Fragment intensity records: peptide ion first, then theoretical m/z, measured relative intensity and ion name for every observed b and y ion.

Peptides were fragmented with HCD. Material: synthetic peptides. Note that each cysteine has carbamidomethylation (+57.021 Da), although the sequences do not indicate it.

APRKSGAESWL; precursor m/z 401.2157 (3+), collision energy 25
(132.102,78) = y(1)
(169.097,1) = b(2)
(318.181,2) = y(2)
(325.198,2) = b(3)
(334.696,2) = b(7)^2
(399.217,16) = b(8)^2
(442.733,46) = b(9)^2
(453.293,2) = b(4)
(535.773,100) = b(10)^2
(540.325,1) = b(5)
(597.347,2) = b(6)
(668.384,5) = b(7)
(797.426,16) = b(8)
(884.458,13) = b(9)

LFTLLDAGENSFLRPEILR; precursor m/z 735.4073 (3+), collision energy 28
(175.119,2) = y(1)
(261.160,30) = b(2)
(362.207,26) = b(3)
(392.245,1) = y(6)^2
(401.287,2) = y(3)
(475.292,9) = b(4)
(565.838,1) = y(9)^2
(588.376,4) = b(5)
(622.859,6) = y(10)^2
(627.382,2) = y(5)
(687.380,4) = y(11)^2
(703.403,2) = b(6)
(715.891,35) = y(12)^2
(751.410,44) = y(13)^2
(774.440,1) = b(7)
(808.923,100) = y(14)^2
(865.465,90) = y(15)^2
(922.007,34) = y(16)^2
(972.531,77) = y(17)^2
(1046.065,6) = y(18)^2

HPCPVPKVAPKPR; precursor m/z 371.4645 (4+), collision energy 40
(136.589,3) = y(2)^2
(175.119,43) = y(1)
(198.078,9) = b(3)^2
(235.119,65) = b(2)
(246.605,2) = b(4)^2
(249.163,13) = y(4)^2
(272.172,65) = y(2)
(284.682,5) = y(5)^2
(298.196,3) = y(8)^3
(334.216,3) = y(6)^2
(395.150,100) = b(3)
(398.264,7) = y(7)^2
(400.267,7) = y(3)
(446.790,13) = y(8)^2
(492.202,12) = b(4)
(497.319,65) = y(4)
(568.357,65) = y(5)
(591.271,7) = b(5)
(667.425,73) = y(6)
(795.520,19) = y(7)
(892.573,11) = y(8)

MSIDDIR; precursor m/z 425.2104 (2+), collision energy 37
(175.119,20) = y(1)
(219.080,5) = b(2)
(288.203,100) = y(2)
(403.230,11) = y(3)
(518.257,11) = y(4)
(631.341,9) = y(5)
(718.373,23) = y(6)

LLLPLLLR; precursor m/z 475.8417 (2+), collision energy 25
(175.119,1) = y(1)
(227.175,68) = b(2)
(257.689,1) = y(4)^2
(288.203,1) = y(2)
(306.216,27) = y(5)^2
(340.259,10) = b(3)
(362.758,27) = y(6)^2
(401.287,2) = y(3)
(437.312,1) = b(4)
(514.371,4) = y(4)
(550.396,1) = b(5)
(611.424,100) = y(5)
(663.480,1) = b(6)
(724.508,39) = y(6)
(776.564,1) = b(7)
(837.592,4) = y(7)

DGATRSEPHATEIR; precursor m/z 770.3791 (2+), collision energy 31
(175.119,8) = y(1)
(288.203,19) = y(2)
(476.218,1) = b(9)^2
(501.242,2) = b(5)
(511.736,1) = b(10)^2
(562.260,1) = b(11)^2
(588.274,1) = b(6)
(589.330,1) = y(5)
(626.781,4) = b(12)^2
(683.323,3) = b(13)^2
(712.866,100) = y(13)^2
(717.316,10) = b(7)
(823.442,16) = y(7)
(951.428,2) = b(9)
(952.485,2) = y(8)
(1022.465,2) = b(10)
(1039.517,4) = y(9)
(1252.555,13) = b(12)
(1365.639,4) = b(13)

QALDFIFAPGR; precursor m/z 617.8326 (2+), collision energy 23
(175.119,1) = y(1)
(200.103,21) = b(2)
(232.140,2) = y(2)
(313.187,18) = b(3)
(329.193,50) = y(3)
(330.695,1) = y(6)^2
(400.230,46) = y(4)
(404.229,2) = y(7)^2
(428.214,9) = b(4)
(461.743,1) = y(8)^2
(518.285,1) = y(9)^2
(547.299,100) = y(5)
(553.803,1) = y(10)^2
(575.282,12) = b(5)
(660.383,44) = y(6)
(688.366,11) = b(6)
(807.451,26) = y(7)
(835.435,5) = b(7)
(906.472,6) = b(8)
(922.478,29) = y(8)
(1035.562,26) = y(9)
(1106.599,3) = y(10)

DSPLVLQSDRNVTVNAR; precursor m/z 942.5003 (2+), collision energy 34
(175.119,14) = y(1)
(246.156,3) = y(2)
(300.119,6) = b(3)
(360.199,3) = y(3)
(413.203,14) = b(4)
(459.267,2) = y(4)
(465.267,29) = y(8)^2
(512.271,9) = b(5)
(522.781,1) = y(9)^2
(560.315,4) = y(5)
(566.297,2) = y(10)^2
(625.356,3) = b(6)
(630.326,2) = y(11)^2
(659.383,3) = y(6)
(686.868,2) = y(12)^2
(736.402,2) = y(13)^2
(753.414,1) = b(7)
(773.426,6) = y(7)
(840.446,1) = b(8)
(841.471,7) = y(15)^2
(884.987,100) = y(16)^2
(929.528,6) = y(8)
(955.473,1) = b(9)
(1111.574,1) = b(10)
(1225.617,4) = b(11)
(1259.645,1) = y(11)
(1324.686,2) = b(12)
(1372.729,1) = y(12)
(1425.733,1) = b(13)
(1524.802,2) = b(14)
(1638.845,2) = b(15)
(1709.882,2) = b(16)

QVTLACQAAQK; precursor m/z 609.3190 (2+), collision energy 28
(147.113,14) = y(1)
(228.134,36) = b(2)
(275.171,7) = y(2)
(329.182,11) = b(3)
(346.208,15) = y(3)
(353.171,3) = y(6)^2
(388.690,4) = y(7)^2
(417.246,11) = y(4)
(445.232,9) = y(8)^2
(495.755,10) = y(9)^2
(513.303,7) = b(5)
(545.304,13) = y(5)
(673.334,4) = b(6)
(705.335,64) = y(6)
(776.372,88) = y(7)
(889.456,26) = y(8)
(990.504,100) = y(9)

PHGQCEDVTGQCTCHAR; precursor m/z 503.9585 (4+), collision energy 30
(175.119,6) = y(1)
(210.603,2) = b(4)^2
(235.119,15) = b(2)
(246.156,9) = y(2)
(290.618,3) = b(5)^2
(292.140,2) = b(3)
(322.650,1) = y(5)^2
(355.140,8) = b(6)^2
(364.155,8) = y(9)^3
(383.215,9) = y(3)
(402.666,11) = y(6)^2
(412.653,31) = b(7)^2
(420.199,16) = b(4)
(462.187,1) = b(8)^2
(466.695,9) = y(7)^2
(495.206,61) = y(8)^2
(512.711,2) = b(9)^2
(543.246,11) = y(4)
(545.729,100) = y(9)^2
(580.230,13) = b(5)
(595.264,19) = y(10)^2
(644.293,17) = y(5)
(652.777,20) = y(11)^2
(709.272,8) = b(6)
(717.298,3) = y(12)^2
(804.324,25) = y(6)
(824.299,35) = b(7)
(923.368,5) = b(8)
(932.383,2) = y(7)
(989.404,6) = y(8)
(1090.452,3) = y(9)

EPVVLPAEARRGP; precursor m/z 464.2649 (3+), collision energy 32
(116.071,1) = y(1)
(173.092,1) = y(2)
(227.103,1) = b(2)
(278.669,7) = y(5)^2
(326.171,1) = b(3)
(329.193,1) = y(3)
(343.191,1) = y(6)^2
(378.709,4) = y(7)^2
(425.239,1) = b(4)
(427.236,100) = y(8)^2
(483.778,95) = y(9)^2
(485.294,1) = y(4)
(533.312,78) = y(10)^2
(556.331,1) = y(5)
(582.846,50) = y(11)^2
(631.372,1) = y(12)^2
(638.362,1) = b(12)^2
(685.374,1) = y(6)
(756.411,1) = y(7)
(853.464,3) = y(8)
(966.548,1) = y(9)

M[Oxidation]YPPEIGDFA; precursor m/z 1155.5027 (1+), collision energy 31
(237.123,1) = y(2)
(311.106,4) = b(2)
(408.159,8) = b(3)
(522.256,3) = y(5)
(634.254,2) = b(5)
(747.338,3) = b(6)
(748.351,13) = y(7)
(804.360,1) = b(7)
(845.404,100) = y(8)

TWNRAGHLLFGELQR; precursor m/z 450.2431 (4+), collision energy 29
(175.119,28) = y(1)
(208.634,9) = y(3)^2
(275.137,3) = b(7)^3
(288.134,9) = b(2)
(303.178,53) = y(2)
(312.831,3) = b(8)^3
(375.201,2) = y(6)^2
(412.202,89) = b(7)^2
(416.262,72) = y(3)
(468.744,100) = b(8)^2
(504.279,5) = y(13)^3
(525.286,49) = b(9)^2
(545.304,19) = y(4)
(566.306,8) = y(14)^3
(585.325,9) = y(10)^2
(598.820,12) = b(10)^2
(602.326,49) = y(5)
(627.331,34) = b(11)^2
(629.315,3) = b(5)
(686.337,6) = b(6)
(691.852,18) = b(12)^2
(749.394,41) = y(6)
(823.396,27) = b(7)
(862.478,7) = y(7)
(936.480,6) = b(8)